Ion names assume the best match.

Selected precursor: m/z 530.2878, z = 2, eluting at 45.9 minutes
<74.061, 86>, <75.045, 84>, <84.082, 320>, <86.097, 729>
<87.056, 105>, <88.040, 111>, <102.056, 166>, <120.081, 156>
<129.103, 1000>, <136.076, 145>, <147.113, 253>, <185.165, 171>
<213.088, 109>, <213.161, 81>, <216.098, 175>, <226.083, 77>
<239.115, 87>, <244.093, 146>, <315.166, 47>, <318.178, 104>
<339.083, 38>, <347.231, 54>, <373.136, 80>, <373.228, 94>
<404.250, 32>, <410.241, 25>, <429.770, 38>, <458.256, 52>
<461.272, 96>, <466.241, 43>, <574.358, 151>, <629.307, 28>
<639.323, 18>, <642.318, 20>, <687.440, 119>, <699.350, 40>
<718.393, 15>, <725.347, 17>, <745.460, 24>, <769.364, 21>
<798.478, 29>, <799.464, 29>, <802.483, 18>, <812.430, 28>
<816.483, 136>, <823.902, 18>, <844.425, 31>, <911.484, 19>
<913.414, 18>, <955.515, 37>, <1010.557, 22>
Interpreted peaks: 129.10 (y1-H2O) | 86.10 (imm(L/I)) | 84.08 (imm(K-NH3)) | 147.11 (y1) | 216.10 (a2) | 102.06 (a1) | 574.36 (y5) | 244.09 (b2) | 816.48 (y7) | 687.44 (y6) | 87.06 (imm(N)) | 373.14 (b3) | 226.08 (b2-H2O) | 347.23 (y3) | 799.46 (y7-NH3) | 798.48 (y7-H2O)
First choice: ENEINLLSK
Match probability: 0.98
PTMs: none | Elemental formula: C45H78N12O17 | Precursor error: +0.2 ppm | Matched intensity: 64% | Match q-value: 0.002 | Order not fixed by the main ion series: E1-N2, N5-L6, L7-S8

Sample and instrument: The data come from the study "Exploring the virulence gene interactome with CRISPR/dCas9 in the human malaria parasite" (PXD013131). Source species: Plasmodium falciparum 3D7. Sample details: strain: 3D7. The protease used was trypsin. Instrument and fragmentation method: Q Exactive HF-X, HCD.